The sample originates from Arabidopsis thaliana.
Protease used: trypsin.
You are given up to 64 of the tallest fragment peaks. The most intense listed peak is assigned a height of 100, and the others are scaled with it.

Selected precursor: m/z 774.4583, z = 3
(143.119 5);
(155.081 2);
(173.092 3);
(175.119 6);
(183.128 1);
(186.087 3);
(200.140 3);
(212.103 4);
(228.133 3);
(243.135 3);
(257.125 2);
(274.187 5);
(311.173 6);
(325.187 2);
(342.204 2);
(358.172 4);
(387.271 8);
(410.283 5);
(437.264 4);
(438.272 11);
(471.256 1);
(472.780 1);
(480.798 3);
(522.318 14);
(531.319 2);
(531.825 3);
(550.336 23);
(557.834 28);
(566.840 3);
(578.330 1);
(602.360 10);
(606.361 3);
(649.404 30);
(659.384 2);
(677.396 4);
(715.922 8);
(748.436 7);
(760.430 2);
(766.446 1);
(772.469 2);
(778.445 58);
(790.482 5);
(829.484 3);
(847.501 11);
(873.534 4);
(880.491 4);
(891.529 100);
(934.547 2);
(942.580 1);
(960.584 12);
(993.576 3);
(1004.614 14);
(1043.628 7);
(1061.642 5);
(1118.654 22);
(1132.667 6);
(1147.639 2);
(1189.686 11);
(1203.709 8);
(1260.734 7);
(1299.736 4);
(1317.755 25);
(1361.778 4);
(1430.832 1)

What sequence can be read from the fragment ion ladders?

Precursor record: m/z 774.4583 | charge 3+ | neutral mass 2320.353 Da.

y ladder from the C-terminus, baseline water + proton = 19.018:
y1 175.119: +156.101 = R
y2 274.187: +99.068 = V
y3 387.271: +113.084 = L/I
y4 550.336: +163.065 = Y
y5 649.404: +99.068 = V
y6 778.445: +129.041 = E
y7 891.529: +113.084 = L/I
y8 1004.614: +113.085 = L/I
y9 1118.654: +114.040 = N
y10 1189.686: +71.032 = A
y11 1260.734: +71.048 = A
y12 1361.778: +101.044 = T
Final y -> MH+: 959.58 = residues left unassigned

b ladder (N-terminus first), start = proton (1.007):
b(n) 228.133: +227.126 = a gap consistent with A + R, or L/I + N, or Q + V
b(n) 325.187: +97.054 = P
b(n) 438.272: +113.085 = L/I
b(n) 748.436: +310.164 = residues left unassigned
b(n) 847.501: +99.065 = V
b(n) 960.584: +113.083 = L/I
b(n) 1061.642: +101.058 = T
b(n) 1132.667: +71.025 = A
b(n) 1203.709: +71.042 = A
b(n) 1317.755: +114.046 = N
b(n) 1430.832: +113.077 = L/I

These steps get as far as <gap 227.126>PL<gap 310.164>VLTAANLLEVYLVR, leaving the gaps open. Mass does not tell L from I, so L stands for either.

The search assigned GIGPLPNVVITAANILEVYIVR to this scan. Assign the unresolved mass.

GIG accounts for the 227.126 gap (calc. 227.127).
PNV accounts for the 310.164 gap (calc. 310.164).
Peptide mass: 2320.352 Da (calculated).

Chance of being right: 99%
Annotated peaks: a2 at 143.119, internal-GP at 155.081, internal-TA at 173.092, y1 at 175.119, internal-AN at 186.087, a3 at 200.140, internal-PN at 212.103, b3 at 228.133, internal-LE at 243.135, internal-AAN at 257.125, y2 at 274.187, internal-PNV at 311.173, b4 at 325.187, internal-LEV at 342.204, internal-TAAN at 358.172, y3 at 387.271, y7-18^2 at 437.264, b5 at 438.272, y4 at 550.336, y5 at 649.404, b8 at 748.436, y6-18 at 760.430, y6 at 778.445, b9-18 at 829.484, b9 at 847.501, y7 at 891.529, b10-18 at 942.580, b10 at 960.584, y8 at 1004.614, b11-18 at 1043.628, b11 at 1061.642, y9 at 1118.654, b12 at 1132.667, y10 at 1189.686, b13 at 1203.709, y11 at 1260.734, b14-18 at 1299.736, b14 at 1317.755, y12 at 1361.778, b15 at 1430.832